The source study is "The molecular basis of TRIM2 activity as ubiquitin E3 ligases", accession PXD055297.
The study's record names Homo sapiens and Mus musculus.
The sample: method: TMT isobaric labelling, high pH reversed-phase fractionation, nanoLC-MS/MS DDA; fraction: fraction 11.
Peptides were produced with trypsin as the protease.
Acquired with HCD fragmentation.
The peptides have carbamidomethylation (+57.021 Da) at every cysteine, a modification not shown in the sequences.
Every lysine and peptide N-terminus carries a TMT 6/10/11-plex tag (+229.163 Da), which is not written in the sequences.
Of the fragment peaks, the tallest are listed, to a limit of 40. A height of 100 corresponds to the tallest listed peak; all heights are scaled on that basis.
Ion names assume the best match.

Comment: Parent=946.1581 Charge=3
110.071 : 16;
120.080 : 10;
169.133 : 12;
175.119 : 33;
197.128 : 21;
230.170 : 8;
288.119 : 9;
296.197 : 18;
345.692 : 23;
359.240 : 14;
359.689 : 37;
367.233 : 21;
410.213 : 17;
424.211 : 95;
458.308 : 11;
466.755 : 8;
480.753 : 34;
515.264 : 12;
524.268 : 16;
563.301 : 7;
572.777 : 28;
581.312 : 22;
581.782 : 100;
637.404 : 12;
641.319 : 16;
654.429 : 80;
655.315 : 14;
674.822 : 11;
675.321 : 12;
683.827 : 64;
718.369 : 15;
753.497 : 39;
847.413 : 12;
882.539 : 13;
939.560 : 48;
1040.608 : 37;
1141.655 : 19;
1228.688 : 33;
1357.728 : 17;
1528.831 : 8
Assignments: nothing assigned
Assignment: unassigned
Observed mass: 2835.452 Da